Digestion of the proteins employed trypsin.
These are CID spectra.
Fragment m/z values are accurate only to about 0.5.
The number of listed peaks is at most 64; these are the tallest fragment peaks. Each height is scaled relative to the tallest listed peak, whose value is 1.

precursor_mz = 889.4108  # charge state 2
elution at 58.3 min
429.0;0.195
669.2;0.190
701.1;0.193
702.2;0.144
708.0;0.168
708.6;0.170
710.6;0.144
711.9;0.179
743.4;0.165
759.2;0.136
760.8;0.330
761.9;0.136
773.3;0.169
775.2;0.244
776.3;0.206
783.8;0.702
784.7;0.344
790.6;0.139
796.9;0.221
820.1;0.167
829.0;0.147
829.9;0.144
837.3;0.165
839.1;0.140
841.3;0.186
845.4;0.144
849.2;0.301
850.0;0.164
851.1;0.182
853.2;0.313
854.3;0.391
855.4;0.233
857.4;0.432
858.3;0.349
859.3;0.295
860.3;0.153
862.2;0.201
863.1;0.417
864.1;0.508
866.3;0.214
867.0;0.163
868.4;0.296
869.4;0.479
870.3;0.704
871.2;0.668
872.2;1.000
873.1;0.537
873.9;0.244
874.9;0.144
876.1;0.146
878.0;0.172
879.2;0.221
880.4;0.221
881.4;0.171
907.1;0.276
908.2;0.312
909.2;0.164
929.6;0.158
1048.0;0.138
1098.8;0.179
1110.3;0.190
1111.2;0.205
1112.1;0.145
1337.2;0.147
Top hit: YEEM[+15.9949]VNFM[+15.9949]DTLVVR, 90%
Formula: C77H120N18O26S2; Theoretical neutral mass: 1776.8063 Da; Intensity explained: 4%; Cleavages seen: 2 of 13; Precursor neutral mass: 1776.807 Da
Matched peaks: [(849.2, "y7"), (743.4, "y12^2+"), (880.4, "precursor-18^2+")]